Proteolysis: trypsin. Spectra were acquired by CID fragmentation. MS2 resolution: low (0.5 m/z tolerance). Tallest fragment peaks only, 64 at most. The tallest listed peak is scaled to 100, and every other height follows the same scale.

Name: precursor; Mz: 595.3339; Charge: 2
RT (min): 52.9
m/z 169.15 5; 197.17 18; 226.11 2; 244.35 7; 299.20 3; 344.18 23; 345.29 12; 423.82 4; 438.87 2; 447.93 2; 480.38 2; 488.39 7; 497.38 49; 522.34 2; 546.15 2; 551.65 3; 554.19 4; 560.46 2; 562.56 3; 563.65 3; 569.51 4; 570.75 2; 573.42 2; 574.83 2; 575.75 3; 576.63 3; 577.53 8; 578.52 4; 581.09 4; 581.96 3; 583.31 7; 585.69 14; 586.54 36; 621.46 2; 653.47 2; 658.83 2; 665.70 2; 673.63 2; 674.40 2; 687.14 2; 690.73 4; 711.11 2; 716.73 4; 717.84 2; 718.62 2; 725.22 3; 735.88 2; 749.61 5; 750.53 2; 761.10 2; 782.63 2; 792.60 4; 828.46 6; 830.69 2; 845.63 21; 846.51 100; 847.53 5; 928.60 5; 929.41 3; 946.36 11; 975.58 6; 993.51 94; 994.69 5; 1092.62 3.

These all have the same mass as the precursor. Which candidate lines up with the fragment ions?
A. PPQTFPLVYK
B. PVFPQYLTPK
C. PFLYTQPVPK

Choice B, PVFPQYLTPK. Totals of matched b and y ions: 3 for A, 14 for B and 5 for C.

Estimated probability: 99%
Marked peaks:
169.15,a2
197.17,b2
226.11,y2-H2O
244.35,y2
344.18,b3
497.38,y8 2+
569.51,b5
586.54,precursor-H2O 2+
621.46,y5
749.61,y6
750.53,y6 M+1
845.63,b7
846.51,y7
847.53,y7 M+1
928.60,b8-H2O
946.36,b8
975.58,y8-H2O
993.51,y8
994.69,y8 M+1
1092.62,y9